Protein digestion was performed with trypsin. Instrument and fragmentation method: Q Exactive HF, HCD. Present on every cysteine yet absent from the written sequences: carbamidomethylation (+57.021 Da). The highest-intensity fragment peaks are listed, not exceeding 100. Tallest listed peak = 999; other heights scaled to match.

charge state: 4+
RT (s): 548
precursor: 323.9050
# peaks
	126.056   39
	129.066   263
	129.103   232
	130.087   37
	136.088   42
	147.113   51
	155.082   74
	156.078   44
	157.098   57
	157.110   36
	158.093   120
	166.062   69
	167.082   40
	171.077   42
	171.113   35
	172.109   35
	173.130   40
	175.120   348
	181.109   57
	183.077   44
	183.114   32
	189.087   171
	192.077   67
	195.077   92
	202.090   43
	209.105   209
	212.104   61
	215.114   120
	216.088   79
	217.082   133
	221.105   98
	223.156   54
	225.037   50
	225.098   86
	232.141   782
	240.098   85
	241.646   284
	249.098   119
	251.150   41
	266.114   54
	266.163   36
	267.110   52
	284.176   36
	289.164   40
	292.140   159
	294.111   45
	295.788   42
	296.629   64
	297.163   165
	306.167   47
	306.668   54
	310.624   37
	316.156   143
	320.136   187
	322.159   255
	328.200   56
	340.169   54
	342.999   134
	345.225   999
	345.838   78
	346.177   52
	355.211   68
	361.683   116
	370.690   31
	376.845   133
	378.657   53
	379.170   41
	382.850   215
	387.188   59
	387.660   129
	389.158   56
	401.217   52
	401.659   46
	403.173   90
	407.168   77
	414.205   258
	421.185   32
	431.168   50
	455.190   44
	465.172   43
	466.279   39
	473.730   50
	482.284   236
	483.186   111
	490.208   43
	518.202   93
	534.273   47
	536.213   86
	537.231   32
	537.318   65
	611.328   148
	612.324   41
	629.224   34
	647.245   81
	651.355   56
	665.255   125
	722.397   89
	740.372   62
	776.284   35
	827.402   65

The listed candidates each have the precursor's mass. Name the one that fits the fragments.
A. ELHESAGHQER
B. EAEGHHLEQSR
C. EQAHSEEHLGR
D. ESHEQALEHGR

C.

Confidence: 0.99
Peak annotations: y1 = 175.120 | y2 = 232.141 | y3 = 345.225 | y4 = 482.284 | y4^2 = 241.646 | y5 = 611.328 | y5^2 = 306.167 | y6 = 740.372 | y6^2 = 370.690 | y7 = 827.402 | y7^2 = 414.205 | y8^3 = 322.159 | y9^3 = 345.838 | y1-H2O = 157.110 | y1-NH3 = 158.093 | y2-NH3 = 215.114 | y3-NH3 = 328.200 | y5-H2O^2 = 297.163 | y6-H2O^2 = 361.683 | y8-H2O^2 = 473.730 | b2-H2O = 240.098 | b5-NH3 = 536.213 | b6-NH3 = 665.255 | internal LG = 171.113 | internal AH-CO = 181.109 | internal SE-CO = 189.087 | internal AH = 209.105 | internal SE = 217.082 | internal HL-CO = 223.156 | internal HS = 225.098 | internal EH-H2O = 249.098 | internal HL = 251.150 | internal EH = 267.110 | internal HSEE = 483.186